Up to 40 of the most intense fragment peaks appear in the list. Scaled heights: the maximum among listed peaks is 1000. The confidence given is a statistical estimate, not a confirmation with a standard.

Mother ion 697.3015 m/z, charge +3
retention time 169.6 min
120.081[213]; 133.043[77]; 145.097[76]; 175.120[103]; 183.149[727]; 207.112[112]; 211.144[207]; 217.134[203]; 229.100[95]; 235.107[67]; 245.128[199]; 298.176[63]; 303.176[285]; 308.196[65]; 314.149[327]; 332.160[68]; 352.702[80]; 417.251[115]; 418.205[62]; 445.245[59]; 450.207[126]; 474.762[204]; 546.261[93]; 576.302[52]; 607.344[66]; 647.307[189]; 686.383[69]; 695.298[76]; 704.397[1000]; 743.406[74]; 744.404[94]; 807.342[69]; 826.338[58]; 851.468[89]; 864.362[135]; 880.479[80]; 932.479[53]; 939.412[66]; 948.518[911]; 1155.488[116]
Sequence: C[Pyro-carbamidomethyl]LPGFHMLTDAGC[Carbamidomethyl]TQDQR (prob. 0.65); other (prob. 0.35)
Measured neutral mass: 2088.883 Da
Peak labels: 120.081 imm. F, 133.043 imm. C(cam), 175.120 y1, 229.100 a2, 303.176 y2, 418.205 y3, 546.261 y4, 647.307 y5, 695.298 b6, 807.342 y6, 826.338 b7, 864.362 y7, 939.412 b8, 1155.488 b10

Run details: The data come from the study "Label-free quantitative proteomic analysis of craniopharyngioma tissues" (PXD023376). Species: Homo sapiens. Sample details: material: tumor tissue; clinical group: adamantinomatous craniopharyngioma. Peptides were produced with trypsin as the protease. Setup: Q Exactive Plus, HCD.